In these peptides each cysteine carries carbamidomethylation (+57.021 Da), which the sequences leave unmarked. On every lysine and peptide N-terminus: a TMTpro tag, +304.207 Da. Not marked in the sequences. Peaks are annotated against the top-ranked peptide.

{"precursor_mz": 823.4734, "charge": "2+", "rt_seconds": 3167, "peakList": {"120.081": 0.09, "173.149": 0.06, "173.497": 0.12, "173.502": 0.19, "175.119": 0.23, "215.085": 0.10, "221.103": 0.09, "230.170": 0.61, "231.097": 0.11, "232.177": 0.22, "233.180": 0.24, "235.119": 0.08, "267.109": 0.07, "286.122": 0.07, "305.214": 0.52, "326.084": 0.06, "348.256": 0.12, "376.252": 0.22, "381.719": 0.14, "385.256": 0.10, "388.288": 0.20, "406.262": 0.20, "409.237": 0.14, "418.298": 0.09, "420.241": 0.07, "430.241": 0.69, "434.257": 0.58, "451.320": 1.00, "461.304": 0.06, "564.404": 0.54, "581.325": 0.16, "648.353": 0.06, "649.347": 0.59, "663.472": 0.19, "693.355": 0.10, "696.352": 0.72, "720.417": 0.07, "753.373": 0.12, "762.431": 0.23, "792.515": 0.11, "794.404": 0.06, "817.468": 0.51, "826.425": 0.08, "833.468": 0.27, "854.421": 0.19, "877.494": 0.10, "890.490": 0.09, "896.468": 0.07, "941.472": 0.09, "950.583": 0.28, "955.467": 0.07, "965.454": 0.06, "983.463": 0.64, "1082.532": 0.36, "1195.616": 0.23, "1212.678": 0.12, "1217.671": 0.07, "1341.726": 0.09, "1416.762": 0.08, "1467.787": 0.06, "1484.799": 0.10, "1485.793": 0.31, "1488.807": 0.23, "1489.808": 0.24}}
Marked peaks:
  120.08 imm. F
  231.10 TE internal
  305.21 cleaved tag
  406.26 a1
  434.26 b1
  451.32 y1
  564.40 y2
  581.33 b2
  663.47 y3
  696.35 b3
  753.37 b4
  792.52 y4
  826.43 a5
  854.42 b5
  950.58 y6
  955.47 a6
  965.45 b6-H2O
  983.46 b6
  1082.53 b7
  1195.62 b8
  1212.68 y8
First choice: EFDGTEVLK
Confidence: 90%
Theoretical neutral mass: 1644.9220 Da
Explained intensity: 46%
Cleavages seen: 8 of 8
Protein match: Intraflagellar transport protein 81 homolog (Ift81, P83829)
Residues: 385-393
Precursor neutral mass: 1644.932 Da
Order taken from the database: none

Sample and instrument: organism=Rattus norvegicus. Experimental condition: material: whole brain. Peptides were produced with trypsin as the protease. Fragmentation was carried out by HCD, with Orbitrap Fusion as the instrument.